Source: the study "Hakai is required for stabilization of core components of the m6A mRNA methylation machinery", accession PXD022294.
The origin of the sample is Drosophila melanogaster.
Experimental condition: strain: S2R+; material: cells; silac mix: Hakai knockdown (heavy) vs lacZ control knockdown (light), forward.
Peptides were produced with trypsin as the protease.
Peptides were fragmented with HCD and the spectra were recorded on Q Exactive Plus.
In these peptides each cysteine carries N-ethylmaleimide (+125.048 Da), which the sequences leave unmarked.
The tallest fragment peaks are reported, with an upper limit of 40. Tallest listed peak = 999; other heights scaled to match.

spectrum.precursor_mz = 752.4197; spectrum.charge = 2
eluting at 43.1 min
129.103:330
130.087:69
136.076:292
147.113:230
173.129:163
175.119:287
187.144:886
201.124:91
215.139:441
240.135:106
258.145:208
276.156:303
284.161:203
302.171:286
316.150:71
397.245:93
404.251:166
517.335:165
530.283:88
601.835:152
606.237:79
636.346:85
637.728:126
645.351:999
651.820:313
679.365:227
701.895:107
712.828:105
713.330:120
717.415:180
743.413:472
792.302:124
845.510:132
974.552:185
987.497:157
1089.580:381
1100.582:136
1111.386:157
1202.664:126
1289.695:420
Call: TLSIDEKAEIKEK
How sure: 99%
PTMs: none
Chemical formula: C65H114N16O24
Monoisotopic mass: 1502.8192 Da
Share of listed intensity explained: 82%
Order taken from the database: A8-E9
Fragment assignments:
mz,ion
129.103,y(1)-H2O
130.087,y(1)-NH3
147.113,y(1)
173.129,LS-CO internal
187.144,a(2)
201.124,LS internal
215.139,b(2)
258.145,y(2)-H2O
276.156,y(2)
284.161,b(3)-H2O
302.171,b(3)
316.150,SID internal
397.245,b(4)-H2O
404.251,y(3)
517.335,y(4)
530.283,b(5)
601.835,y(10)²⁺
636.346,y(11)-H2O²⁺
645.351,y(11)²⁺
679.365,b(12)²⁺
701.895,y(12)²⁺
717.415,y(6)
743.413,parent-H2O²⁺
845.510,y(7)
974.552,y(8)
987.497,b(9)
1089.580,y(9)
1100.582,b(10)
1202.664,y(10)
1289.695,y(11)